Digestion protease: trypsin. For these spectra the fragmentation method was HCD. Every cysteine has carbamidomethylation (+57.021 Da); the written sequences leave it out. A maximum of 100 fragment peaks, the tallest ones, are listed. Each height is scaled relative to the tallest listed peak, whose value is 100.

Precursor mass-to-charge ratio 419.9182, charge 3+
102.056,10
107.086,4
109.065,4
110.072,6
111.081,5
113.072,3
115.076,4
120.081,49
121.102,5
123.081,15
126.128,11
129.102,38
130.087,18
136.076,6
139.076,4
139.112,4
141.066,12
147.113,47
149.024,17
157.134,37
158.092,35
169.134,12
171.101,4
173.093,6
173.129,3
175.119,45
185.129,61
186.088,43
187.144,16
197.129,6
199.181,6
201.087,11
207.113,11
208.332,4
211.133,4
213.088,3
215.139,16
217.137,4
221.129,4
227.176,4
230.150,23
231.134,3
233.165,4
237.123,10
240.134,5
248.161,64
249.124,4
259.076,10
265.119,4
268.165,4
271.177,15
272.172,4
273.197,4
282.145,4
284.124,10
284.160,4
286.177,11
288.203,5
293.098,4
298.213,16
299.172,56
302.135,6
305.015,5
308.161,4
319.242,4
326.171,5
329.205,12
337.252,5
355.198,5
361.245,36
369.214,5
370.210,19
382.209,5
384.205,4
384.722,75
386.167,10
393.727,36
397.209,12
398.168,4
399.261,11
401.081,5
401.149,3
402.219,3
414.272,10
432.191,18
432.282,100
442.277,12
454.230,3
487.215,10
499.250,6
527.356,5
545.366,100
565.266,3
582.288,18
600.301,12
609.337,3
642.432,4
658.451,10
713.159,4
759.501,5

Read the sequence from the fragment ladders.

The 3+ precursor at m/z 419.9182 corresponds to a neutral mass of 1256.733 Da.

From a start of water plus a proton (19.018), the y ions read from the C-terminal end:
y1 147.113: +128.095 = K
y2 248.161: +101.048 = T
y3 361.245: +113.084 = L/I
y4 432.282: +71.037 = A
y5 545.366: +113.084 = L/I
y6 658.451: +113.085 = L/I
y7 759.501: +101.050 = T
End of the y ladder to MH+: 498.24 = a gap that this step does not resolve

b series read N-terminus first; origin at a proton (1.007):
b2 186.088: +185.081 = maybe A + N, or G + Q; order not shown
b3 299.172: +113.084 = L/I
b4 370.210: +71.038 = A
b5 499.250: +129.040 = E
b6 600.301: +101.051 = T

So far the sequence reads (185.081 Da)LAETLLALTK, with masses in place of the unread parts. Each L may be isoleucine.

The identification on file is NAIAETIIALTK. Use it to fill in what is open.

185.081: NA, 185.080 by calculation
Whole peptide: calculated 1256.734 Da, measured 1256.733.

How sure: 0.99
Peak labels: 432.28: y4, 545.37: y5, 248.16: y2, 185.13: int AI, 299.17: b3, 147.11: y1, 186.09: b2, 129.10: y1-H2O, 157.13: int AI-CO, 361.25: y3, 158.09: a2, 230.15: y2-H2O, 370.21: b4, 130.09: y1-NH3, 582.29: b6-H2O, 187.14: int TI-CO, 298.21: int IIA, 215.14: int TI, 271.18: a3, 600.30: b6, 201.09: int AE, 399.26: int TIIA, 286.18: int ALT, 658.45: y6, 284.12: int AET-H2O, 102.06: immonium E, 414.27: y4-H2O, 302.14: int AET, 499.25: b5, 173.09: int AE-CO, 199.18: int II-CO, 197.13: int TI-H2O, 527.36: y5-H2O, 759.50: y7, 268.17: int ALT-H2O, 227.18: int II, 282.15: b3-NH3, 231.13: y2-NH3